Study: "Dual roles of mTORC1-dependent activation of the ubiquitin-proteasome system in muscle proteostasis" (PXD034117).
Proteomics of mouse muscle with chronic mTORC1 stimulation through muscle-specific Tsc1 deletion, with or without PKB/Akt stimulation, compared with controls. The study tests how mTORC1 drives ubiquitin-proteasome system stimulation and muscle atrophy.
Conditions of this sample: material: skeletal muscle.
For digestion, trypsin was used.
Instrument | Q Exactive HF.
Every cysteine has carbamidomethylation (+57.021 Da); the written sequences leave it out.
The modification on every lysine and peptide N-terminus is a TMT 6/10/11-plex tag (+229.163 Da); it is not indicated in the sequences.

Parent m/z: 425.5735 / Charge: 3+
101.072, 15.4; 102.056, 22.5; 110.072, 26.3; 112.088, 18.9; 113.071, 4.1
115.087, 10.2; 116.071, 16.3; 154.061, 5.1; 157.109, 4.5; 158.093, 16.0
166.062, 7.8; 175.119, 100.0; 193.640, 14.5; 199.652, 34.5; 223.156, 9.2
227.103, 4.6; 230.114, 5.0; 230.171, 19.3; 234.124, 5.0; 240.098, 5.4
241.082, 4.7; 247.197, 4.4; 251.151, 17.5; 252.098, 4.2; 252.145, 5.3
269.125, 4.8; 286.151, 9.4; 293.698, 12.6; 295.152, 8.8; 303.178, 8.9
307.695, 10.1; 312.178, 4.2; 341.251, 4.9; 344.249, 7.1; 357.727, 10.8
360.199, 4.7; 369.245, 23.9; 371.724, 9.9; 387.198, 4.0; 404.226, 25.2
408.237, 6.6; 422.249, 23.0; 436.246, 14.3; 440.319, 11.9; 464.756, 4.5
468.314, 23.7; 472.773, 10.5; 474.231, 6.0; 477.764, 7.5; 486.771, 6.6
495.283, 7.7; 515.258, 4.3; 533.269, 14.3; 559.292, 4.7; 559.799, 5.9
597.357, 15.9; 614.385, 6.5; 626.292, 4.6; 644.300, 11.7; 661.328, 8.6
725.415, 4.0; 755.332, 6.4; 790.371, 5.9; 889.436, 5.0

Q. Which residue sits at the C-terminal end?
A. Arginine [R].

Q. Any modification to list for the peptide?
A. None.

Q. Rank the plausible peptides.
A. RVEQETQR
Assignment confidence: 99%

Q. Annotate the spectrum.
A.
ion	m/z
imm. Q	101.072
imm. E	102.056
imm. R-NH3	112.088
y(1)-H2O	157.109
y(1)-NH3	158.093
y(1)	175.119
b(1) 2+	193.640
int. TQ	230.114
cleaved tag	230.171
y(2)-NH3	286.151
y(2)	303.178
b(3) 2+	307.695
b(4) 2+	371.724
y(3)-NH3	387.198
y(3)	404.226
b(5) 2+	436.246
b(2)-NH3	468.314
b(6)-H2O 2+	477.764
b(6) 2+	486.771
y(4)-H2O	515.258
y(4)	533.269
b(3)-NH3	597.357
b(3)	614.385
y(5)-NH3	644.300
y(5)	661.328
b(4)-NH3	725.415
y(6)	790.371
y(7)	889.436